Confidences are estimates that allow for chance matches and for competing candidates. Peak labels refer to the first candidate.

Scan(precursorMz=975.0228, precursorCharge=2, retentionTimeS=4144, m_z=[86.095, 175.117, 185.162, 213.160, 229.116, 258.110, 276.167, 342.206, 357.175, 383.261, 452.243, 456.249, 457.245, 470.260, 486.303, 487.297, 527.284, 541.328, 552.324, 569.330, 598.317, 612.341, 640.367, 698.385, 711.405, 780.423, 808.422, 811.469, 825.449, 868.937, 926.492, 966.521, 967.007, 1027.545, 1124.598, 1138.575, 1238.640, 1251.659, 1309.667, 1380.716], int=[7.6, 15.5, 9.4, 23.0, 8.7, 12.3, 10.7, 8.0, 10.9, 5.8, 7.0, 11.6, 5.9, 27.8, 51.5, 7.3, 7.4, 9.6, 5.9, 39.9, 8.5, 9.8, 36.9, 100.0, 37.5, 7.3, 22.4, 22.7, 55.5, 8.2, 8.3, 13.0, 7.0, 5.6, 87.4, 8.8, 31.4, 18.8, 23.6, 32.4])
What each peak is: y1 +R 175.117; y2 +T 276.167; y4 +PI 486.303; y6 +PD 698.385; y7 +I 811.469; y8 +D 926.492; y9 +T 1027.545; y10 +P 1124.598; y11 +N 1238.640; y12 +A 1309.667; y13 +A 1380.716; b2 +IV 213.160; b3 +E 342.206; b4 +Q 470.260; b5 +V 569.330; b6 +A 640.367; b7 +A 711.405; b8 +N 825.449; b11 +PTD 1138.575; b12 +I 1251.659; b8-NH3 808.422; int. VE 229.116; int. EQ 258.110; int. VEQ 357.175; int. VEQV 456.249; imm L/I 86.095
Match: IVEQVAANPTDIPDPITR
Estimated confidence: confident, 99%
Calculated monoisotopic mass: 1948.0266 Da; Error: +2.3 ppm; Intensity explained: 86%; Bonds covered: 14 of 17; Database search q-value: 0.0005; Protein match: Copper-containing nitrite reductase (aniA, I3R6L2); Order not fixed by the main ion series: I1-V2, P13-D14, P15-I16

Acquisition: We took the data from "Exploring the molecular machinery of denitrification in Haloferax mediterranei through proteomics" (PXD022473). The sample comes from Haloferax mediterranei ATCC 33500. The sample: strain: R-4 (ATCC 33500); material: membrane fraction (detergent micelles); genotype: wild type; treatment: anaerobic with 50 mM nitrate (denitrifying); time: 6 days anaerobic incubation; medium: 20% salt water with 0.5% yeast extract; extract: Triton X-100 solubilised membrane proteins; method: reversed-phase peptide LC, positive ESI QTOF, Auto MS/MS. Protease for the digest: trypsin. Fragmentation: CID.